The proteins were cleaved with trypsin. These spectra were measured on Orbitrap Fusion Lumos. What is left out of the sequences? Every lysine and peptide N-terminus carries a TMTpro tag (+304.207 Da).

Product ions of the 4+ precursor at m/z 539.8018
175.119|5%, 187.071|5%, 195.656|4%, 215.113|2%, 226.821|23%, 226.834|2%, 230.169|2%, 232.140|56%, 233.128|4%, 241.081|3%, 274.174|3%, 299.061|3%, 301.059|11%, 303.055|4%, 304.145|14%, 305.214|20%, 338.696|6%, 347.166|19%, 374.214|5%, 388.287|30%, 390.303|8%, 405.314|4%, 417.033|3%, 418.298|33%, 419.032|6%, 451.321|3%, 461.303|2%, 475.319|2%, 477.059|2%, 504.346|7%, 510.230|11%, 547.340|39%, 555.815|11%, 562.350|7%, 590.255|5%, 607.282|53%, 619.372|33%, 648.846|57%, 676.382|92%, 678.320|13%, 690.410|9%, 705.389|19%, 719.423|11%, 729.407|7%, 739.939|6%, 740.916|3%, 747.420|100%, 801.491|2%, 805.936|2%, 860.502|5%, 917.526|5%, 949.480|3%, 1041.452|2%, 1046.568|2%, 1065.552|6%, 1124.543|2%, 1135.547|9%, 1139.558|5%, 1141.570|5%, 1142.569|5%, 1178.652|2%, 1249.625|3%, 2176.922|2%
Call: IEEALGEKAPYN[+0.9840]GR
Certainty: very high
Modified residues: deamidation on N12
Chemical formula: C83[13C]14H156N20[15N]4O30
Monoisotopic mass: 2155.1770 Da
Mass error: +0.5 ppm
Matched intensity: 79%
Bonds covered: 13 of 13
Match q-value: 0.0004
Measured neutral mass: 2155.178 Da
Fragment ions: 175.119 y1+ +R, 232.140 y2+ +G, 347.166 y3+ +N[+0.9840], 510.230 y4+ +Y, 607.282 y5+ +P, 304.145 y5++, 678.320 y6+ +A, 555.815 y7++ +K, 648.846 y9++ +GE, 705.389 y10++ +L, 418.298 b1+ +I, 547.340 b2+ +E, 676.382 b3+ +E, 747.420 b4+ +A, 860.502 b5+ +L, 917.526 b6+ +G, 1046.568 b7+ +E, 739.939 b8++ +K, 215.113 y2-NH3+, 590.255 y5-NH3+, 729.407 b4-H2O+, 390.303 a1+, 719.423 a4+, 187.071 int. GE, 504.346 int. KA, 562.350 int. EK, 619.372 int. GEK, 690.410 int. GEKA, 305.214 tag ion